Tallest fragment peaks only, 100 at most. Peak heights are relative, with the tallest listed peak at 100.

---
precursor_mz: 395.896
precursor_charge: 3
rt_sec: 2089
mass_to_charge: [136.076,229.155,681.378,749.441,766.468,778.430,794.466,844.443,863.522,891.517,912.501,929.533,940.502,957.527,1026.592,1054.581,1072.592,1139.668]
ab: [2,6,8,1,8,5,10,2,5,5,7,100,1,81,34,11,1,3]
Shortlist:
1. [Gln->pyro-Glu]-QRKERLYPL (0.99)
Modifications: cyclisation to pyroglutamate on the N-terminus; Chemical formula: C54H88N16O14; Bond coverage: 4 of 8; Organism: Homo sapiens; Neutral mass: 1184.666 Da
Matched peaks: 136.08 is Y immonium | 229.16 is y2 | 681.38 is b5 | 766.47 is a6 | 794.47 is b6 | 929.53 is a7 | 940.50 is b7-NH3 | 957.53 is b7 | 1026.59 is a8 | 1054.58 is b8

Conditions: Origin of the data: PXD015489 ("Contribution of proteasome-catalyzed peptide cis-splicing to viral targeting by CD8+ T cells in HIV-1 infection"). Species of origin: Homo sapiens. Sample conditions: strain: C8166; material: T cell line cells; treatment: uninfected; extract: HLA class I-bound peptides (W6/32 immunoprecipitation). Enzyme field: none; sample not digested. Instrument of acquisition: Orbitrap Fusion Lumos.